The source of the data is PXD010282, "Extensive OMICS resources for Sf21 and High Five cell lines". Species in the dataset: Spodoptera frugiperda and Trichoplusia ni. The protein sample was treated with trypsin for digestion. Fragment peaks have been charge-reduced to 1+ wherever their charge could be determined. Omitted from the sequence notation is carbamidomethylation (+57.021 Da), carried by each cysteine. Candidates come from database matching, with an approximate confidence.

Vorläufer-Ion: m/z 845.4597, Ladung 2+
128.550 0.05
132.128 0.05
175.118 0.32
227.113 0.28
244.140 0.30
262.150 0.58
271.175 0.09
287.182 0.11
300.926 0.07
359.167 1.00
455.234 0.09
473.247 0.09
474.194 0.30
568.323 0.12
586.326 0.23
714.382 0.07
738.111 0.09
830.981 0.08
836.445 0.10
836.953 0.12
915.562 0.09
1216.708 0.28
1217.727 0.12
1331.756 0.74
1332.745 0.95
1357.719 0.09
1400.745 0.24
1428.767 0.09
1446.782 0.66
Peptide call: SRN(deam)DITSSQSLLVIR (good, 90%)
Modifications: deamidation on N3 | Theoretical neutral mass: 1688.9057 Da | Precursor mass error: -0.5 ppm | Share of listed intensity explained: 54% | Bond coverage: 5 of 14 | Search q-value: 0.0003 | Source protein: Leucine-rich PPR motif-containing protein, mitochondrial (LOC113497831, A0A7E5VYJ3) | Organism: Trichoplusia ni | Neutral mass: 1688.905 Da | Order taken from the database: S1-R2, I5-S7, S8-I14
Peak labels: y1 at 175.118, b2-NH3 at 227.113, b2 at 244.140, y2-NH3 at 271.175, b3 at 359.167, b4 at 474.194, parent-NH3 2+ at 836.953, y8 at 915.562, y12 at 1331.756, y13-H2O at 1428.767, y13 at 1446.782